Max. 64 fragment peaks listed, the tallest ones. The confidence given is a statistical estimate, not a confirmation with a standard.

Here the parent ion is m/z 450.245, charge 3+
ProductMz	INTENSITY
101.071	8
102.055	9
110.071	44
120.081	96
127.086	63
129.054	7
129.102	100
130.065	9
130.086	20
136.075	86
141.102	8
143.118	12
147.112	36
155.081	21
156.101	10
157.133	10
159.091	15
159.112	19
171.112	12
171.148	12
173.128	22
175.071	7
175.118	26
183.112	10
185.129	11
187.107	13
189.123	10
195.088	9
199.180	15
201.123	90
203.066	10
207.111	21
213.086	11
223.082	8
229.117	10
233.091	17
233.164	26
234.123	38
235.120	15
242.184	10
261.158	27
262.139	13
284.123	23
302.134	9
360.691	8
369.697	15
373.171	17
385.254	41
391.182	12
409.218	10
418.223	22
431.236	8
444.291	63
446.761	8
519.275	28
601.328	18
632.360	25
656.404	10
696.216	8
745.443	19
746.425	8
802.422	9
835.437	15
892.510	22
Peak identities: 201.123 = a2; 110.071 = H immonium; 385.254 = y3; 175.118 = y1; 418.223 = y7²⁺; 601.328 = y5; 835.437 = y7; 369.697 = y6²⁺; 229.117 = b2; 409.218 = y7-H2O²⁺; 360.691 = y6-H2O²⁺
Best hit: DILATPHTDPLR
Posterior probability: 99%
Close rivals: n/a
Modifications: none | Calculated monoisotopic mass: 1347.7147 Da | Share of listed intensity explained: 21% | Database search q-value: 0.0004 | Organism: Drosophila melanogaster | Observed mass: 1347.713 Da | Residues whose order the peaks leave open: D1-I2, L3-T5, T8-D9, P10-L11

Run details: The material is from Drosophila melanogaster. Peptides were generated by digestion with trypsin. These are HCD spectra acquired on Q Exactive.